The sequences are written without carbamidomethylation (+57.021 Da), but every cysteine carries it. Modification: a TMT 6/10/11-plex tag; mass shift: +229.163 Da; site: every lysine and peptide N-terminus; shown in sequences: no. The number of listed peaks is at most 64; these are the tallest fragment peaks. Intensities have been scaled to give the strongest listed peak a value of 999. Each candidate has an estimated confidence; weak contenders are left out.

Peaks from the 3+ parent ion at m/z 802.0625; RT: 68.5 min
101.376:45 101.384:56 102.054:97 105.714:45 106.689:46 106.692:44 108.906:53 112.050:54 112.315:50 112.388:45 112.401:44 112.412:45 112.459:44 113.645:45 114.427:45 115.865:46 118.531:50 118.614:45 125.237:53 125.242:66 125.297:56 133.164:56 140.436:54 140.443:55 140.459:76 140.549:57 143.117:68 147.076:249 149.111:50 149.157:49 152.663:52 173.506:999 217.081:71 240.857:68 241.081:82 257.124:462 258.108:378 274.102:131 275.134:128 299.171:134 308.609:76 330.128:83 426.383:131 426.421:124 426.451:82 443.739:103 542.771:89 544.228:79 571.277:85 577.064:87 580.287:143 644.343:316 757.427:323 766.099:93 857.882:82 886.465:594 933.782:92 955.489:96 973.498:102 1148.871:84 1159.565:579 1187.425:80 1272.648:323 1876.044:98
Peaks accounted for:
102.05 → E immonium
147.08 → y1
257.12 → y2-H2O
258.11 → y2-NH3
274.10 → internal SEG
275.13 → y2
299.17 → internal VQA
330.13 → internal AEE
644.34 → b4
757.43 → b5
886.47 → b6
955.49 → b7-H2O
973.50 → b7
1159.57 → b9
1272.65 → b10
Assignment: VAEDLESEGLMAEEVQAVQQ (prob. 90%)
Mods: only the fixed ones
Elemental formula: C98[13C]4H167N24[15N]O39S
Theoretical neutral mass: 2403.1678 Da
Cleavages seen: 8 of 19
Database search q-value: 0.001
Source protein: Spectrin alpha chain, non-erythrocytic 1 (SPTAN1, Q13813)
Specificity: one end was not made by the enzyme
Order not shown by the fragments: V1-D4, E8-G9, M11-V18

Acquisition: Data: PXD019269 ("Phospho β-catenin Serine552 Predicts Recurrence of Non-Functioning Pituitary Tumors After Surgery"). Source organism: Homo sapiens. The sample: material: pituitary tumour tissue; clinical group: non-functioning pituitary tumour; extract: TiO2 phosphopeptide enrichment; tmt channels: non-invasive/non-recurrent (126), invasive (127, 129), recurrent (130); fraction: bRPLC fraction 2. Enzyme used for proteolysis: trypsin. Setup: LTQ Orbitrap, HCD.